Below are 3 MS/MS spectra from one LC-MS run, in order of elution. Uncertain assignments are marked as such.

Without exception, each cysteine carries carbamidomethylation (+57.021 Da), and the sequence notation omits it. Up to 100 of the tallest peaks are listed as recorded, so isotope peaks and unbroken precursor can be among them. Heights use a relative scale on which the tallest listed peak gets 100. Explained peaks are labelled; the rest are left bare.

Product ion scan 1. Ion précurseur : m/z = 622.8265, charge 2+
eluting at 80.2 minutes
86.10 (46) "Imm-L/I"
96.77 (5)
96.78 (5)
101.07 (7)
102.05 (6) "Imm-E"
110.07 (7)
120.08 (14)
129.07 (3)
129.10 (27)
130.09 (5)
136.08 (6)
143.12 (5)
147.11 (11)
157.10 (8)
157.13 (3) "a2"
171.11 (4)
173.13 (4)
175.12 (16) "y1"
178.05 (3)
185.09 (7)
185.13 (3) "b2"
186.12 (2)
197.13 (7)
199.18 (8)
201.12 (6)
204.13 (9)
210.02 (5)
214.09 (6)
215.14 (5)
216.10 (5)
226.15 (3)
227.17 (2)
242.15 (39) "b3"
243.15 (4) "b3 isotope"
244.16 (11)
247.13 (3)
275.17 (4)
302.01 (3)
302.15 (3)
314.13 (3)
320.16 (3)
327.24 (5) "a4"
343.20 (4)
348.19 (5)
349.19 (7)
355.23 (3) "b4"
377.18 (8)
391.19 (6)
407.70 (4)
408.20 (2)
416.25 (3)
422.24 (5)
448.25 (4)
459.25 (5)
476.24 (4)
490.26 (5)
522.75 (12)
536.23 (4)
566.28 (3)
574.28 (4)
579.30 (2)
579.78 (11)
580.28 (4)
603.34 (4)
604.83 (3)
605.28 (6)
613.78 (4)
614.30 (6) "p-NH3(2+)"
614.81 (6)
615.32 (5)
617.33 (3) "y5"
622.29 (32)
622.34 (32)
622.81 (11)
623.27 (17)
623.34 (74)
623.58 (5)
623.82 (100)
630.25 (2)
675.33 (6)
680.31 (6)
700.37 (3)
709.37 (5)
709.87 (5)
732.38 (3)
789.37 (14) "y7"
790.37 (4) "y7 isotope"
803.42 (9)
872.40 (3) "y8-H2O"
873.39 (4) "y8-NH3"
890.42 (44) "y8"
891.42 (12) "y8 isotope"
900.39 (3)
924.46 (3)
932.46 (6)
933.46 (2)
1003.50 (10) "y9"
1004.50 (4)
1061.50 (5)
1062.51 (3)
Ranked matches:
1. ALGLTDGEIAER, 0.75
Observed mass: 1243.638 Da

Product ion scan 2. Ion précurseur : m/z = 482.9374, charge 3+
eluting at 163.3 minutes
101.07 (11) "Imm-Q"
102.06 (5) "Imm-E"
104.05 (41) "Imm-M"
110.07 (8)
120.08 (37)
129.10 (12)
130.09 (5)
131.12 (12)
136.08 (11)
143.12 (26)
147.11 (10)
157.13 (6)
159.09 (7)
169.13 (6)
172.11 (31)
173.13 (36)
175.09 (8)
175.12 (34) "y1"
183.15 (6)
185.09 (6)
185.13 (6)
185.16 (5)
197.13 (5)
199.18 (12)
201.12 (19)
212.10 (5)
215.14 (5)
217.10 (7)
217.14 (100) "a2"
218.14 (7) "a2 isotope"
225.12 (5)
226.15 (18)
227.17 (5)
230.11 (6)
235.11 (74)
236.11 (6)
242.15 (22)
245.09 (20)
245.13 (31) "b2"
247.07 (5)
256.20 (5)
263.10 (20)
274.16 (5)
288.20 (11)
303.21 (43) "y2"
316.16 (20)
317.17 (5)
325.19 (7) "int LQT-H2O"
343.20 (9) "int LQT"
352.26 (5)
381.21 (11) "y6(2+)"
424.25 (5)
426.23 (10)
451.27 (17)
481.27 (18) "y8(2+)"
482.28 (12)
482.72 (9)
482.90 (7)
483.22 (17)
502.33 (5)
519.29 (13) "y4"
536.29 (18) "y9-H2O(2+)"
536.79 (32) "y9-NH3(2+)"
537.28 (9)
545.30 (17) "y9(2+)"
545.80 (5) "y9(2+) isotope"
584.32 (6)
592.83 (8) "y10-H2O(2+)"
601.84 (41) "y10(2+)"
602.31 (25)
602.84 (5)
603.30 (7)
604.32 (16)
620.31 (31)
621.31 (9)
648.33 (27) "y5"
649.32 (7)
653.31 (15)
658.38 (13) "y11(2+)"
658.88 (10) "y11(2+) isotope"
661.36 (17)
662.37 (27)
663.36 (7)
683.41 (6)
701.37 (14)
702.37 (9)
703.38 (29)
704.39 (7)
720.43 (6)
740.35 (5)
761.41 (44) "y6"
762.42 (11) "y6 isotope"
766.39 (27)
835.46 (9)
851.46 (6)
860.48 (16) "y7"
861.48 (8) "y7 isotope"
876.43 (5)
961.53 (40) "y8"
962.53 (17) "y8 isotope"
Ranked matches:
1. MLLQTVLETDKR, 0.99
PTMs: none
Monoisotopic mass: 1445.7912 Da
Error: -0.6 ppm
Observed mass: 1445.790 Da
Order not fixed by the main ion series: T9-D10

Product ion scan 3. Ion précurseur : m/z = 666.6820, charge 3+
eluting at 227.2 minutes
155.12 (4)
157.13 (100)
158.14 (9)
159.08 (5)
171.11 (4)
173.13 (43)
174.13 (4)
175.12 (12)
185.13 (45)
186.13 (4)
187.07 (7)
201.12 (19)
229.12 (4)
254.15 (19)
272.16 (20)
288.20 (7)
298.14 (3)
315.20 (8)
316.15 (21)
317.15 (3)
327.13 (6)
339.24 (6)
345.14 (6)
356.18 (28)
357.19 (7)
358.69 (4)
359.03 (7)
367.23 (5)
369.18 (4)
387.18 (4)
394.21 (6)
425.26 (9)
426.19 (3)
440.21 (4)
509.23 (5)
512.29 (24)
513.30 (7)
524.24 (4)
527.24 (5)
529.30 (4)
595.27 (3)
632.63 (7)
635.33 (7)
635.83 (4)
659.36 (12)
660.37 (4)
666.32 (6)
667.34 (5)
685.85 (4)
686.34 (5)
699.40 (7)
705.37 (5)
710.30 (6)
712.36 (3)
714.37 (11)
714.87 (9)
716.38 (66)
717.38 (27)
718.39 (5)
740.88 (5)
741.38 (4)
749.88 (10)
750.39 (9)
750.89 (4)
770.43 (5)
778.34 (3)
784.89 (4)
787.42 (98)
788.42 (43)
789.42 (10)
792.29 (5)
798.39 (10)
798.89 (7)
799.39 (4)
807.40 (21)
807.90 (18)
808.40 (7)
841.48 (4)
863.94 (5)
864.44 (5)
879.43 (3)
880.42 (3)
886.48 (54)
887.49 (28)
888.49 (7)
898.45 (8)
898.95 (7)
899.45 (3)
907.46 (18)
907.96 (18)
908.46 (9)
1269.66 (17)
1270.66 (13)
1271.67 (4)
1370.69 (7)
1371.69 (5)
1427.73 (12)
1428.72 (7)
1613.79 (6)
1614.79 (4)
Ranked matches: unassigned
Observed mass: 1997.024 Da

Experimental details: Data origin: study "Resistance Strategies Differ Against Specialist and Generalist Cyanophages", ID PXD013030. The sample: organism: Synechococcus; treatment: cyanophage infection. Proteolysis was carried out with trypsin. Setup: Q Exactive, HCD.